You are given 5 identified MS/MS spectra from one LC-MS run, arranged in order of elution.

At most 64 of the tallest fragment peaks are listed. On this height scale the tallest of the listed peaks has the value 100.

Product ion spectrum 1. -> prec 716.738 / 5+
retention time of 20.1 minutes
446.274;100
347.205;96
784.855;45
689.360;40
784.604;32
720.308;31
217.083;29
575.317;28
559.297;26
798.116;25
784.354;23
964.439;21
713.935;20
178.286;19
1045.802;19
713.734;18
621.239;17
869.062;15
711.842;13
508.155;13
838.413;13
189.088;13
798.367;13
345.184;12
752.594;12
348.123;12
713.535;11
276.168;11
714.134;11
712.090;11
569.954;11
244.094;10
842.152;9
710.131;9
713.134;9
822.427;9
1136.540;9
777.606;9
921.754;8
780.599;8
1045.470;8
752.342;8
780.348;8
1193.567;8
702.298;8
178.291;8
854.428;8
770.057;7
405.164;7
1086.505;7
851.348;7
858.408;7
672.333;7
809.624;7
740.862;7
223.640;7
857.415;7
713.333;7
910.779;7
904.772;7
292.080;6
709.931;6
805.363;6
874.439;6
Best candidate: SEMC[+57.0215]LVMEQM[+15.9949]GLVVEAHHHEVATAGQNEVATR
Match confidence: 0.85
Alternative assignments: SEMC[+57.0215]LVM[+15.9949]EQMGLVVEAHHHEVATAGQNEVATR, probability 0.05
Modified residues: carbamidomethylation on C4 and oxidation on M10 | Cleavages seen: 13 of 31 | Protein match: Glutamine synthetase (glnA, P0A9C7) | Order taken from the database: S1-E2, E8-A24, T31-R32
Labelled peaks under the best match: 446.274 = y4, 347.205 = y3, 689.360 = y6, 720.308 = b6, 217.083 = b2, 575.317 = y5, 964.439 = b26+++, 713.935 = p-NH3^5 M+3, 1045.802 = b28+++ M+1, 713.734 = p-NH3^5 M+2, 621.239 = b5, 508.155 = b4, 189.088 = a2, 345.184 = y6++, 348.123 = b3, 713.535 = p-NH3^5 M+1, 276.168 = y2, 244.094 = internal-NE, 713.134 = p-H2O^5, 921.754 = b25+++, 1045.470 = b28+++, 702.298 = b6-H2O, 405.164 = internal-MC[+57.0215]L, 851.348 = b7, 672.333 = y6-NH3, 223.640 = y4++, 857.415 = y8-NH3, 713.333 = p-NH3^5, 292.080 = internal-MC[+57.0215], 874.439 = y8

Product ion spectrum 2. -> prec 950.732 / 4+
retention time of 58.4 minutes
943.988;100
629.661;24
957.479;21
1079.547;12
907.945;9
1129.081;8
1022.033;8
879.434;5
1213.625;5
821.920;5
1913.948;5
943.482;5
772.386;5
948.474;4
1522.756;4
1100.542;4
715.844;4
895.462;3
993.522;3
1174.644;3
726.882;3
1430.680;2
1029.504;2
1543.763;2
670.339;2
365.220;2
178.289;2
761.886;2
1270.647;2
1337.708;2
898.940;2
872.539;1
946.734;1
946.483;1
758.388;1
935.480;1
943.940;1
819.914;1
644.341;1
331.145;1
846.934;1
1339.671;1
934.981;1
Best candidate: VTTFGESHGLALGC[+57.0215]IVDGVPPGIPLTEADLQHDLDR
Match confidence: 0.90
Alternative assignments: none close
Modified residues: carbamidomethylation on C14 | Cleavages seen: 13 of 35 | Protein match: Chorismate synthase (aroC, P63610) | Order taken from the database: V1-L10, G22-I23, P24-R36
Labelled peaks: 943.988 = y17++, 629.661 = y17+++, 957.479 = b19++, 1079.547 = y20++, 907.945 = b18++, 1129.081 = y21++, 1022.033 = y19++, 879.434 = b17++, 1213.625 = b12, 821.920 = b16++, 1913.948 = b19, 772.386 = b15++, 948.474 = b19-H2O++, 1522.756 = y13, 1100.542 = b11, 715.844 = b14++, 895.462 = y16++, 993.522 = y18++, 1430.680 = b14, 1029.504 = b10, 1543.763 = b15, 365.220 = internal-PPGI, 761.886 = y13++, 1270.647 = b13, 898.940 = b18-H2O++, 946.734 = p-NH3++++ M+1, 946.483 = p-NH3++++, 935.480 = y17-NH3++, 331.145 = internal-LGC[+57.0215], 846.934 = y15++, 934.981 = y17-H2O++

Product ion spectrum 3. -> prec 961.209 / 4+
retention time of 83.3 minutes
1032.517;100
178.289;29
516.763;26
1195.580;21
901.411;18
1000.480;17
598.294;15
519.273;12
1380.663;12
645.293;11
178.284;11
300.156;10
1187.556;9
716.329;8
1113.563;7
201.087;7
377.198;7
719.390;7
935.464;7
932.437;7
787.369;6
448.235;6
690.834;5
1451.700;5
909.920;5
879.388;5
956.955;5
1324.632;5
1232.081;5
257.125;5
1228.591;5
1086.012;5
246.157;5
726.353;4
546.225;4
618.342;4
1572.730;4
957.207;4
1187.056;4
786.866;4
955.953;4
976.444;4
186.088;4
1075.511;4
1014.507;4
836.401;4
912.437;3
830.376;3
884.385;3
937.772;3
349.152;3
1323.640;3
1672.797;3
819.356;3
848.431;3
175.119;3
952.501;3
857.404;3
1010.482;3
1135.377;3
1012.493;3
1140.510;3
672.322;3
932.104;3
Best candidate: AEVMDVANAVLDGTDAVM[+15.9949]LSAETAAGQYPSETVAAMAR
Match confidence: 0.99
Alternative assignments: none close
Modified residues: oxidation on M18 | Cleavages seen: 29 of 37 | Protein match: Pyruvate kinase II (pykA, P21599) | Order taken from the database: A1-E2, M4-D5, G13-A16, A21-A24
Labelled peaks: 1032.517 = y10, 516.763 = y10++, 1195.580 = y11, 901.411 = b9, 1000.480 = b10, 598.294 = y11++, 519.273 = y5, 1380.663 = y13, 645.293 = b6, 300.156 = b3, 716.329 = b7, 1113.563 = b11, 201.087 = b2, 377.198 = y3, 719.390 = y7, 935.464 = y9, 448.235 = y4, 690.834 = y13++, 1451.700 = y14, 956.955 = p-NH3++++, 1324.632 = y12 M+1, 257.125 = internal-ANA, 1228.591 = b12, 1086.012 = y21++, 246.157 = y2, 726.353 = y14++, 546.225 = b5, 618.342 = y6, 1572.730 = b16, 957.207 = p-NH3++++ M+1, 955.953 = y19++, 186.088 = internal-AN, 1014.507 = y10-H2O, 912.437 = y18++, 830.376 = b8, 884.385 = b9-NH3, 349.152 = internal-GQY, 1323.640 = y12, 848.431 = y8, 175.119 = y1, 1012.493 = y20++

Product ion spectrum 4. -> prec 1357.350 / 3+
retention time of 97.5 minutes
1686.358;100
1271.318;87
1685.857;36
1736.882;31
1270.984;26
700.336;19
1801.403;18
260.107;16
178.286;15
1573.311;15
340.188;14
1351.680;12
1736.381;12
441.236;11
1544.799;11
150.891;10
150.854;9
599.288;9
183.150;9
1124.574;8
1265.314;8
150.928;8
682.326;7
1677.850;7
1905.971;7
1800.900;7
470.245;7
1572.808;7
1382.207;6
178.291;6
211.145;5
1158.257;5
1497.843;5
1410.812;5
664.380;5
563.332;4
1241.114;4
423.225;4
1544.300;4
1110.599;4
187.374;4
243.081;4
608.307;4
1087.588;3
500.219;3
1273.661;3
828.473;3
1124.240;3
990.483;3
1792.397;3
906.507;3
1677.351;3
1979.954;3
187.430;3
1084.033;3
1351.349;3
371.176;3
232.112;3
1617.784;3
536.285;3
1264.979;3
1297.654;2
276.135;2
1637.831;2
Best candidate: VC[+57.0215]PIETPEGPNIGLINSLSVYAQTNEYGFLETPYRK
Match confidence: 0.90
Alternative assignments: none close
Modified residues: carbamidomethylation on C2 | Cleavages seen: 14 of 35 | Protein match: DNA-directed RNA polymerase subunit beta (rpoB, P0A8V4) | Order taken from the database: V1-C2, P3-I4, P7-E8, P10-I12, G13-V20, Y21-Q23, T24-E26, G28-F29, L30-E31, P33-K36
Labelled peaks: 1686.358 = y30++ M+1, 1271.318 = y34+++ M+1, 1685.857 = y30++, 1736.882 = y31++ M+1, 1270.984 = y34+++, 700.336 = b6, 1801.403 = y32++ M+1, 260.107 = b2, 1573.311 = y28++ M+1, 340.188 = internal-PIE, 1351.680 = p-NH3+++, 1736.381 = y31++, 441.236 = internal-PIET, 1544.799 = y27++ M+1, 599.288 = b5, 682.326 = b6-H2O, 1677.850 = y30-NH3++ M+1, 1905.971 = y34++, 1800.900 = y32++, 470.245 = b4, 1572.808 = y28++, 1382.207 = y24++, 664.380 = y5, 563.332 = y4, 1544.300 = y27++, 1110.599 = y9, 608.307 = internal-PEGPNI, 500.219 = internal-C[+57.0215]PIE, 1273.661 = y10, 990.483 = y16++, 1792.397 = y32-NH3++, 906.507 = y7, 1677.351 = y30-NH3++, 1979.954 = y16, 1351.349 = p-H2O+++, 371.176 = internal-C[+57.0215]PI, 232.112 = a2, 1617.784 = y13

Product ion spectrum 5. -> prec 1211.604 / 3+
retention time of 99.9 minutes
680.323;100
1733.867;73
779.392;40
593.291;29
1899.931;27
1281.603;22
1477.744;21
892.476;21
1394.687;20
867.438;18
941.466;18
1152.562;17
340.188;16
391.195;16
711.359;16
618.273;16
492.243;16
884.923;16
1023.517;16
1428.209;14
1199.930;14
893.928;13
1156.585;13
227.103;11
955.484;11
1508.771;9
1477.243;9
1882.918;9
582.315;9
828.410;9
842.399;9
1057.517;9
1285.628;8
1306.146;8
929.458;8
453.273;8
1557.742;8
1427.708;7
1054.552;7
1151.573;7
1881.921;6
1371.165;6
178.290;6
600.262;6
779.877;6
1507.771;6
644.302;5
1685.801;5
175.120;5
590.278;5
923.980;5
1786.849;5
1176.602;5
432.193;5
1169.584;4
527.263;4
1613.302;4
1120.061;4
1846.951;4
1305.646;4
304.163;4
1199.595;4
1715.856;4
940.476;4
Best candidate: TLGC[+57.0215]WPLTGAVESNAQTLPEIIEEMLVSTTSER
Match confidence: 0.99
Alternative assignments: none close
Modified residues: carbamidomethylation on C4 | Cleavages seen: 24 of 32 | Protein match: Sulfate adenylyltransferase subunit 2 (cysD, Q8X7X4) | Order taken from the database: T1-C4, P6-L7, G9-A10, S13-A15, P19-E20
Labelled peaks: 680.323 = y6, 1733.867 = y15, 779.392 = y7, 593.291 = y5, 1899.931 = b18, 1281.603 = y11, 892.476 = y8, 1394.687 = y12, 867.438 = y15++, 1152.562 = y10, 340.188 = internal-LPE, 391.195 = y3, 711.359 = internal-PEIIEE, 618.273 = b5, 492.243 = y4, 1023.517 = y9, 1156.585 = b11, 227.103 = internal-PE, 1508.771 = y13 M+1, 1882.918 = b18-NH3, 582.315 = internal-PEIIE, 828.410 = b7, 1057.517 = b10, 1285.628 = b12, 929.458 = b8, 453.273 = internal-LPEI, 1557.742 = b15, 1881.921 = b18-H2O, 600.262 = b5-H2O, 1507.771 = y13, 1685.801 = b16, 175.120 = y1, 590.278 = a5, 923.980 = y16++, 1786.849 = b17, 432.193 = b4, 1846.951 = y16, 304.163 = y2, 1715.856 = y15-H2O

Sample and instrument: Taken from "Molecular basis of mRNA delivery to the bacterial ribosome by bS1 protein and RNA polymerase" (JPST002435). Sample organism: Escherichia coli. Experimental condition: fraction: peptide SEC fraction 5. Cleavage enzyme: trypsin. Precursors were fragmented using HCD; instrument: Orbitrap Fusion Lumos.